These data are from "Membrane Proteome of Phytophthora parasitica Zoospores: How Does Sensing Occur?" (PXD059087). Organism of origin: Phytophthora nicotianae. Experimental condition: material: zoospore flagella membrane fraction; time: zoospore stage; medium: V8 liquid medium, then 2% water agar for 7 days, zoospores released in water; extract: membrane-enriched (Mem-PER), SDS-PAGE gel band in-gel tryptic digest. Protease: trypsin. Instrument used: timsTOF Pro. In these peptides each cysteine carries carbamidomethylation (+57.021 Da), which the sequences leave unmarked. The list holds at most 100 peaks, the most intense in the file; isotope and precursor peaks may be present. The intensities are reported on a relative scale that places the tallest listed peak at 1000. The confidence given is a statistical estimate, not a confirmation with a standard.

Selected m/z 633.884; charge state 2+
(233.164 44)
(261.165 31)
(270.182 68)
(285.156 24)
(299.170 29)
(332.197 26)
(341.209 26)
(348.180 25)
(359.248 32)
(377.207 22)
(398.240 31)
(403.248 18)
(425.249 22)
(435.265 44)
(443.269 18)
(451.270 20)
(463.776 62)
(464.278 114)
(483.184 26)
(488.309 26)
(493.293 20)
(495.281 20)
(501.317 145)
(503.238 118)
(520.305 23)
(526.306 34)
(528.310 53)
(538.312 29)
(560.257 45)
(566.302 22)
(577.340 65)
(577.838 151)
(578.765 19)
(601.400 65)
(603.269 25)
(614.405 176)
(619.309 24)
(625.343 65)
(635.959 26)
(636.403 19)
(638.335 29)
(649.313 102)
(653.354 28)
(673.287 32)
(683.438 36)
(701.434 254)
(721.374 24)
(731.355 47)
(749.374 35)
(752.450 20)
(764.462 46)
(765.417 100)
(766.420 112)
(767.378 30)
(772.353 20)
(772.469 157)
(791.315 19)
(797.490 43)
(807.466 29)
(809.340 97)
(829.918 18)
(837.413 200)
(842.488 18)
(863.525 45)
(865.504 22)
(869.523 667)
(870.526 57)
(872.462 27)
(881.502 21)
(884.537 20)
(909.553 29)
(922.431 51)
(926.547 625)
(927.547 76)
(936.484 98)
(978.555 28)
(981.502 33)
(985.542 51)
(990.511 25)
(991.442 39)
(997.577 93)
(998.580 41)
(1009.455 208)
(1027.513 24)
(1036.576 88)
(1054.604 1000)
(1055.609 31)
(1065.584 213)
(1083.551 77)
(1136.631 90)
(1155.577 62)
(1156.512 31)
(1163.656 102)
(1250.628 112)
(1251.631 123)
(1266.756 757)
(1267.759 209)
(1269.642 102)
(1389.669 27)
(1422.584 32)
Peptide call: LVGAGPASLAAAIR [0.99]
Chemical formula: C56H99N17O16
Monoisotopic mass: 1265.7456 Da
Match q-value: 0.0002
Specificity: one end was not made by the enzyme
Ions assigned: 270.182 -> b(3); 285.156 -> int. VGAG; 398.240 -> b(5); 435.265 -> y(9)++; 463.776 -> y(10)++; 501.317 -> y(5); 577.340 -> y(13)++; 614.405 -> y(6); 701.434 -> y(7); 772.469 -> y(8); 869.523 -> y(9); 870.526 -> y(9) iso1; 926.547 -> y(10); 927.547 -> y(10) iso1; 997.577 -> y(11); 998.580 -> y(11) iso1; 1054.604 -> y(12); 1055.609 -> y(12) iso1; 1266.756 -> precursor; 1267.759 -> precursor iso1